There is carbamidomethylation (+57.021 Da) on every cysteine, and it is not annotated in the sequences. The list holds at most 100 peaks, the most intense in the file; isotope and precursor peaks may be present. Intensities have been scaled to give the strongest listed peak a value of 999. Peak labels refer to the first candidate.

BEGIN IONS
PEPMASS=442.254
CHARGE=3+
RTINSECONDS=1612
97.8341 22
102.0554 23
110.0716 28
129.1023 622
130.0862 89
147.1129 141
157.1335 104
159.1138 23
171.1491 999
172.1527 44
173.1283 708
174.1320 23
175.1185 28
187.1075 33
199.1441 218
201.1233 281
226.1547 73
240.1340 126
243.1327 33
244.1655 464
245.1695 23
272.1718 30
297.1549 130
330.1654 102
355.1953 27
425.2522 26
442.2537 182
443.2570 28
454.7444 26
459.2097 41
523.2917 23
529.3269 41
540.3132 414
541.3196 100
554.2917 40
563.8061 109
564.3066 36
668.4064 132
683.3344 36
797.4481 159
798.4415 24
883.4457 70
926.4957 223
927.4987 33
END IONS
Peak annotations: 147.1129: y1 +K, 244.1655: y2 +P, 540.3132: y5 +PAQ, 668.4064: y6 +K, 797.4481: y7 +E, 926.4957: y8 +E, 563.8061: y10²⁺ +SL, 199.1441: b2 +VV, 129.1023: y1-H2O, 130.0862: y1-NH3, 226.1547: y2-H2O, 355.1953: y3-NH3, 425.2522: y4-H2O, 523.2917: y5-NH3, 454.7444: y8-H2O²⁺, 171.1491: a2, 442.2537: precursor³⁺, 159.1138: internal VS-CO, 173.1283: internal SL-CO, 187.1075: internal VS, 201.1233: internal SL, 243.1327: internal LE, 297.1549: internal PAQ, 330.1654: internal SLE, 459.2097: internal SLEE, 102.0554: immonium E, 172.1527: a2 13C, 174.1320: internal SL-CO 13C, 245.1695: y2 13C, 541.3196: y5 13C, 564.3066: y10²⁺ 13C, 927.4987: y8 13C
Proposed peptide: VVSLEEKPAQPK
Confidence: very high
Intensity explained: 91%; Backbone bonds with an ion: 7 of 11; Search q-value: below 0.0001; Observed mass: 1323.740 Da; Order taken from the database: S3-L4, P8-Q10

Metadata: Species of origin: Microbacterium sp. Conditions of this sample: strain: Viu2A. Protease for the digest: trypsin. MS instrument: Q Exactive HF.